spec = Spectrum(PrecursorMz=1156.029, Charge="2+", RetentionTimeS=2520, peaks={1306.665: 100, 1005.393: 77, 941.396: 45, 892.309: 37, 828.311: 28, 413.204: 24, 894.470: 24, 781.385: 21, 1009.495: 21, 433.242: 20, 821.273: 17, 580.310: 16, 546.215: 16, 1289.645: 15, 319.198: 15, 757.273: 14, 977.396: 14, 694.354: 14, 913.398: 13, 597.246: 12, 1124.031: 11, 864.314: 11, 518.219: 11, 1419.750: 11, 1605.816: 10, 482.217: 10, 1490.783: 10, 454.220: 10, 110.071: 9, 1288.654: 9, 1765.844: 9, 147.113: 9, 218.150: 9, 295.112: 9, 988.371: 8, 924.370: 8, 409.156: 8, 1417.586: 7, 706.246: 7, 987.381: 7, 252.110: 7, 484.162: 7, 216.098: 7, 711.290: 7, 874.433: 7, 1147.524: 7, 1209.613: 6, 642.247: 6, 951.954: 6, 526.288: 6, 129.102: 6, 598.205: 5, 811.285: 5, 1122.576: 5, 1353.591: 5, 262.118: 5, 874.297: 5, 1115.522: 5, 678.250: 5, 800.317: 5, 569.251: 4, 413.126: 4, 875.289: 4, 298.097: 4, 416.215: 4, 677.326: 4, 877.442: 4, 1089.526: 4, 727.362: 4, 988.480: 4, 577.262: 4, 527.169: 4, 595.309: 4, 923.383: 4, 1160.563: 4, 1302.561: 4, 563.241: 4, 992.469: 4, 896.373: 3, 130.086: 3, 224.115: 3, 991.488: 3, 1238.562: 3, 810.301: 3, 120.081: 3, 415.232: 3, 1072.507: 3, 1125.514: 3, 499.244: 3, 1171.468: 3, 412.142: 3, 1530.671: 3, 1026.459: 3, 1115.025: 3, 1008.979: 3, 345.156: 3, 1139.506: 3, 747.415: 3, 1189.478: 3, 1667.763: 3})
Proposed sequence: M[Oxidation]FNHC[Carbamidomethyl]DALPSIDLSNFNTAK 0.99
Mods: oxidation on M1 and carbamidomethylation on C5 | Elemental formula: C99H151N27O33S2 | Explained intensity: 86% | Bonds covered: 18 of 19 | Specificity: one end was not made by the enzyme | Order not shown by the fragments: M1-F2
What each peak is: 147.11 is y1 +K, 218.15 is y2 +A, 319.20 is y3 +T, 433.24 is y4 +N, 580.31 is y5 +F, 694.35 is y6 +N, 781.39 is y7 +S, 894.47 is y8 +L, 1009.50 is y9 +D, 1122.58 is y10 +I, 1209.61 is y11 +S, 1306.67 is y12 +P, 1419.75 is y13 +L, 1490.78 is y14 +A, 1605.82 is y15 +D, 1765.84 is y16 +C[Carbamidomethyl], 951.95 is y17^2+ +H, 1008.98 is y18^2+ +N, 295.11 is b2 +M[Oxidation]F, 409.16 is b3 +N, 546.22 is b4 +H, 706.25 is b5 +C[Carbamidomethyl], 821.27 is b6 +D, 892.31 is b7 +A, 1005.39 is b8 +L, 1189.48 is b10 +PS, 1302.56 is b11 +I, 1417.59 is b12 +D, 1530.67 is b13 +L, 129.10 is y1-H2O, 130.09 is y1-NH3, 415.23 is y4-H2O, 416.22 is y4-NH3, 677.33 is y6-NH3, 877.44 is y8-NH3, 991.49 is y9-H2O, 992.47 is y9-NH3, 1288.65 is y12-H2O, 1289.65 is y12-NH3, 345.16 is b3-CH4SO, 482.22 is b4-CH4SO, 642.25 is b5-CH4SO, 757.27 is b6-CH4SO, 828.31 is b7-CH4SO, 874.30 is b7-H2O, 875.29 is b7-NH3, 941.40 is b8-CH4SO, 987.38 is b8-H2O, 988.37 is b8-NH3, 1171.47 is b10-H2O, 1238.56 is b11-CH4SO, 1353.59 is b12-CH4SO, 518.22 is a4, 678.25 is a5, 864.31 is a7, 977.40 is a8, 1124.03 is parent-CH4SO^2+, 1147.52 is parent-NH3^2+, 216.10 is int. NT, 224.12 is int. NH-CO, 252.11 is int. NH, 262.12 is int. FN, 298.10 is int. HC[Carbamidomethyl], 412.14 is int. NHC[Carbamidomethyl], 413.13 is int. HC[Carbamidomethyl]D, 413.20 is int. PSID, 484.16 is int. HC[Carbamidomethyl]DA, 526.29 is int. PSIDL, 527.17 is int. NHC[Carbamidomethyl]D, 110.07 is imm H, 120.08 is imm F

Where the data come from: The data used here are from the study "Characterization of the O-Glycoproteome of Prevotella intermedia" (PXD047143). The sample was prepared from Prevotella intermedia ATCC 25611 = DSM 20706. Experimental condition: strain: ATCC 25611. Digestion was done with trypsin. Data were collected on Orbitrap Fusion Lumos.